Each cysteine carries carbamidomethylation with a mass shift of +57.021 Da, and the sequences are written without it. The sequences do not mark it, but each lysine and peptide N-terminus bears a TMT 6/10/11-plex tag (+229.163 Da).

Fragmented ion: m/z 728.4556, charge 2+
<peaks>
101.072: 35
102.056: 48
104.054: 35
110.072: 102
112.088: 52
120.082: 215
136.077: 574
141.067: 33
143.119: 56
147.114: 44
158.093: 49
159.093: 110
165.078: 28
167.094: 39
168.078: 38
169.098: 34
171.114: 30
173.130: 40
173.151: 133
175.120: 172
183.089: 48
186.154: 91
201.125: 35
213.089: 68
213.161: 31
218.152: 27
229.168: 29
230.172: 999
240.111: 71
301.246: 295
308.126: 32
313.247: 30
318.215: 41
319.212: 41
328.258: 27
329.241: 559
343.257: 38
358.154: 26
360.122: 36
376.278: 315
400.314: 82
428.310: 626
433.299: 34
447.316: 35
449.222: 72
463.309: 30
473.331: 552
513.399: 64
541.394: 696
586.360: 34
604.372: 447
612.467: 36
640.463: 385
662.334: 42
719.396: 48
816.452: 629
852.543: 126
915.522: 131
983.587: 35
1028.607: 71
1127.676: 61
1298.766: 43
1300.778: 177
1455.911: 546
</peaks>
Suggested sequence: VVIVPDMPK
Assignment confidence: near certain, 99%
Other possibilities: -
Monoisotopic mass: 1454.8937 Da | Precursor error: +2.1 ppm | Species: Cupriavidus necator
What each peak is: 230.172 whole tag, 541.394 b3, 816.452 y5, 428.310 b2, 329.241 b1, 473.331 y2, 1455.911 precursor, 604.372 y3, 640.463 b4, 376.278 y1, 301.246 a1, 915.522 y6, 852.543 b6, 400.314 a2, 1028.607 y7, 213.089 PD internal, 513.399 a3, 1127.676 y8, 719.396 y4, 612.467 a4, 983.587 b7, 104.054 imm. M, 586.360 y3-18, 213.161 VI internal

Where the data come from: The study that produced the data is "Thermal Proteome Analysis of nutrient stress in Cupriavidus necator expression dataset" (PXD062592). The biological source of the sample is Cupriavidus necator H16. The enzyme used for digestion was trypsin. Acquired on Q Exactive. Fragment m/z values are singly charged equivalents where a charge could be assigned, and as recorded otherwise.